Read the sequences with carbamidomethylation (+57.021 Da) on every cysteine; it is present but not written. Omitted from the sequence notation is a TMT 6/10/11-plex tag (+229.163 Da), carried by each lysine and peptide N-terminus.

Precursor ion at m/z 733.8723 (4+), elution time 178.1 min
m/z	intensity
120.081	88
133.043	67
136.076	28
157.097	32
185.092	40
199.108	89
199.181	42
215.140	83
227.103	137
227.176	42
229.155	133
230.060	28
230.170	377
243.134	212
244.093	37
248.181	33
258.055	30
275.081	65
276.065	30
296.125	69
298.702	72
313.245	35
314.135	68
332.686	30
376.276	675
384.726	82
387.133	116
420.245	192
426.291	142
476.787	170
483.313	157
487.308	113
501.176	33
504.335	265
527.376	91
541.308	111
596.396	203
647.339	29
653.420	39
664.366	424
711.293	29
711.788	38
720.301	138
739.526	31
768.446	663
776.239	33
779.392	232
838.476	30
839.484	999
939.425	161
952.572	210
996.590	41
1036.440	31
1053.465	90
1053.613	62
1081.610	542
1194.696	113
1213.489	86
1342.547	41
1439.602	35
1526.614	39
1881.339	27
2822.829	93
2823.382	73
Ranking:
  PVGLGDALELLVSPECNCDCQK (confidence 99%)
Modified residues: only the fixed ones | Formula: C118[13C]8H208N30[15N]2O41S3 | Monoisotopic mass: 2931.4546 Da | Precursor mass error: +1.9 ppm | Explained intensity: 84% | Bonds covered: 19 of 21 | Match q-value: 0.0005 | From protein: Integrin beta-6 (ITGB6, P18564) | Residues: 437-458 | Species: Homo sapiens | Neutral mass: 2931.460 Da | Order not shown by the fragments: P1-V2, L11-V12
Fragment assignments:
- 133.043: Imm-C(cam)
- 157.097: internal VG
- 185.092: internal SP
- 199.108: internal PE-CO
- 199.181: internal LL-CO
- 215.140: internal LE-CO
- 227.103: internal PE
- 227.176: internal LL
- 230.170: intact tag
- 243.134: internal LE
- 244.093: internal GDA
- 275.081: internal CN
- 276.065: internal CD
- 296.125: internal SPE-H2O
- 314.135: internal SPE
- 332.686: y3^2+
- 376.276: y1
- 387.133: internal PEC
- 426.291: b2
- 483.313: b3
- 487.308: y2-NH3
- 501.176: internal PECN
- 504.335: y2
- 596.396: b4
- 647.339: y3-NH3
- 653.420: b5
- 664.366: y3
- 711.293: y9-H2O^2+
- 711.788: y9-NH3^2+
- 720.301: y9^2+
- 768.446: b6
- 776.239: internal PECNCD
- 779.392: y4
- 839.484: b7
- 939.425: y5
- 952.572: b8
- 1036.440: y6-NH3
- 1053.465: y6
- 1053.613: a9
- 1081.610: b9
- 1194.696: b10
- 1213.489: y7
- 1342.547: y8
- 1439.602: y9
- 1526.614: y10

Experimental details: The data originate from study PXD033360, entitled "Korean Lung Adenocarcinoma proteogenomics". Sample organism: Homo sapiens. Sample conditions: material: lung tissue; clinical group: never-smoker lung adenocarcinoma without EGFR or ALK alteration; extract: tryptic peptides, high-pH reversed-phase fraction, global proteome; fraction: 21. Digestion: trypsin. Instrument and fragmentation method: Q Exactive, HCD.